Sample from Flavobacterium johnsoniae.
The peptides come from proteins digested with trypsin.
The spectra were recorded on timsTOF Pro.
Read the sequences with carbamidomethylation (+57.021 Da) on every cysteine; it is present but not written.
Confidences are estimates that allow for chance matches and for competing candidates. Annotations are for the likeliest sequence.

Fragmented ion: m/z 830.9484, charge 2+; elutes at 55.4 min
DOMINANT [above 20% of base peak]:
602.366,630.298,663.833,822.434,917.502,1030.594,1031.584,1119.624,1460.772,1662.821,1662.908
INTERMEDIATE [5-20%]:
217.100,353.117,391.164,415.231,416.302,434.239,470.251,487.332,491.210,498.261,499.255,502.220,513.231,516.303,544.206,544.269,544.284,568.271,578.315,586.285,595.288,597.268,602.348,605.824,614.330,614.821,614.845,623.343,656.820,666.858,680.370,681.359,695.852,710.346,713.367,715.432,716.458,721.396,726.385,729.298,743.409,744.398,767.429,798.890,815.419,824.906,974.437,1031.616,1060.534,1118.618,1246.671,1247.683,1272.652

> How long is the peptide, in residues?
Number of residues: 15.

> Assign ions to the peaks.
- y3 +KLR, 416.302
- y4 +A, 487.332
- y5 +D, 602.366
- y6 +L, 715.432
- y8 +SD, 917.502
- y9 +L, 1030.594
- y11 2+ +QS, 623.343
- y12 2+ +N, 680.370
- y13 +T, 1460.772
- b5, 544.269
- b7 +SL, 744.398
- y11-H2O 2+, 614.330
- y11-NH3 2+, 614.821
- b7-H2O, 726.385
- parent-NH3 2+, 822.434

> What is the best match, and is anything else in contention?
SITNQSLSDLDAKLR (prob. 0.99)

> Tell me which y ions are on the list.
y3, y4, y5, y6, y8, y9, y11, y12 and y13.